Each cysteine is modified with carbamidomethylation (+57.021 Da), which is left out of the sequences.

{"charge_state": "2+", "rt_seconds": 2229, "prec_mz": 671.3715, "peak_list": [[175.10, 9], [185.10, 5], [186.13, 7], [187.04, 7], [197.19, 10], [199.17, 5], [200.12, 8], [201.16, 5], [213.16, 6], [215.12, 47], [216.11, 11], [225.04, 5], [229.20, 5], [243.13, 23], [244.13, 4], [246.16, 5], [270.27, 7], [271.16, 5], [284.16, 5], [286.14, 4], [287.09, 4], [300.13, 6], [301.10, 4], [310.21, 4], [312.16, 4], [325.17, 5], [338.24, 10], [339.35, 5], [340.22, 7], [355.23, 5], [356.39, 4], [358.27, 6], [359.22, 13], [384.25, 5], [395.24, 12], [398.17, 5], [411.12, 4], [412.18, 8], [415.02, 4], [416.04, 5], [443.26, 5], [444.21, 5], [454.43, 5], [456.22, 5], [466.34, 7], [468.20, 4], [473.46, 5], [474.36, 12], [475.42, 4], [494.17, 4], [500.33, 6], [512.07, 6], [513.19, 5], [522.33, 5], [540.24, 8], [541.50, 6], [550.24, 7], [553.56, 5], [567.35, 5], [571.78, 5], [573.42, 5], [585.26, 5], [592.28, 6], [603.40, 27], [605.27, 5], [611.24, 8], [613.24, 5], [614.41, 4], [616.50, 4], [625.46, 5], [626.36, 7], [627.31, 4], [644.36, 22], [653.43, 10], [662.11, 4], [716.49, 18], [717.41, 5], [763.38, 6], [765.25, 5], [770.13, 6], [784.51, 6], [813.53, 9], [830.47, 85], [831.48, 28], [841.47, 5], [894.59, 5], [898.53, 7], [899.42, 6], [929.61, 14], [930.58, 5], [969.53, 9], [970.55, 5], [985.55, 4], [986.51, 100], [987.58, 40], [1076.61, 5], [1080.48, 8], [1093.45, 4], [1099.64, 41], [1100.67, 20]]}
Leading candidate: EIIGVNIEDAIR (almost certain, 99%)
Formula: C58H100N16O20
Mass error: -1.1 ppm
Share of listed intensity explained: 56%
Bonds covered: 9 of 11
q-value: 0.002
Observed mass: 1340.728 Da
Marked peaks: 175.10: y1, 215.12: a2, 243.13: b2, 270.27: y2-H2O, 338.24: b3-H2O, 359.22: y3, 395.24: b4-H2O, 474.36: y4, 475.42: y4 13C, 603.40: y5, 626.36: b6, 716.49: y6, 717.41: y6 13C, 813.53: y7-NH3, 830.47: y7, 831.48: y7 13C, 929.61: y8, 930.58: y8 13C, 969.53: y9-NH3, 970.55: y9-NH3 13C, 986.51: y9, 987.58: y9 13C, 1099.64: y10, 1100.67: y10 13C

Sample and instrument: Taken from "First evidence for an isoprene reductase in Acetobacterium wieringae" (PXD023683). Sample conditions: organism: enrichment culture (Acetobacterium wieringae and Comamonas sp.); material: cells; medium: H2/bicarbonate minimal medium; treatment: isoprene; time: 10 days. The peptides come from proteins digested with trypsin. Data were collected with HCD fragmentation on Orbitrap Fusion Lumos. Fragments were measured at unit resolution, so match them within 0.5 m/z.